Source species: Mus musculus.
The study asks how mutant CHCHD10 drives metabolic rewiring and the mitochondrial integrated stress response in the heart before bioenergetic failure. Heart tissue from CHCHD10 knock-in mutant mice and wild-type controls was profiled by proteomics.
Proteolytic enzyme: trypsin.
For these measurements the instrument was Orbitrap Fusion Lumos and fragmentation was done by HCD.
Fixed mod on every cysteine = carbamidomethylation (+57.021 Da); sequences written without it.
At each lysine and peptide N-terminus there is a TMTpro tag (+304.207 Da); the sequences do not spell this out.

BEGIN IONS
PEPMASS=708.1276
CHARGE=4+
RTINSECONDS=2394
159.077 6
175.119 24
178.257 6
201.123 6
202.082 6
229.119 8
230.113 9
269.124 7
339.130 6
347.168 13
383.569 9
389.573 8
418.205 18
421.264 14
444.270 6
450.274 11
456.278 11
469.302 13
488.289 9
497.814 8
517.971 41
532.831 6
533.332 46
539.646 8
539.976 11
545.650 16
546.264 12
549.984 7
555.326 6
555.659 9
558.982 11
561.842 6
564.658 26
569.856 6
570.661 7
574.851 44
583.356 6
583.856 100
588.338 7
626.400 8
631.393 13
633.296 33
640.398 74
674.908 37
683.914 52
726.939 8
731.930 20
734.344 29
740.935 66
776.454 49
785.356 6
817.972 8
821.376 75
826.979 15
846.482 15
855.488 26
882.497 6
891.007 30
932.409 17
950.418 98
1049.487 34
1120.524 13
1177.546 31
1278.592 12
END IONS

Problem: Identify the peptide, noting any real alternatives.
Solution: KAEGATLSNATGAVESTSQAGDR (99%)

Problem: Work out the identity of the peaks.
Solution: 583.856 is b6++; 950.418 is y9+; 821.376 is y8+; 640.398 is b7++; 740.935 is b9++; 683.914 is b8++; 776.454 is b10++; 533.332 is b5++; 574.851 is b6-H2O++; 674.908 is b8-H2O++; 1049.487 is y10+; 633.296 is y6+; 1177.546 is y12+; 891.007 is b13++; 734.344 is y7+; 855.488 is b12++; 175.119 is y1+; 731.930 is b9-H2O++; 418.205 is y4+; 932.409 is y9-H2O+; 846.482 is b12-H2O++; 826.979 is b11++; 631.393 is b7-H2O++; 1120.524 is y11+; 347.168 is y3+; 469.302 is b3++; 546.264 is y5+; 1278.592 is y13+; 230.113 is internal GAT; 229.119 is internal VE; 817.972 is b11-H2O++; 497.814 is b4++; 882.497 is b13-NH3++; 159.077 is internal TG; 202.082 is internal SN; 201.123 is internal LS

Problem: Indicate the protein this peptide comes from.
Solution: Protein kinase C and casein kinase substrate in neurons protein 1 (Pacsin1, Q61644), residues 319 to 341.

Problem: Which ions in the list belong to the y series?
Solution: y1, y3, y4, y5, y6, y7, y8, y9, y10, y11, y12 and y13.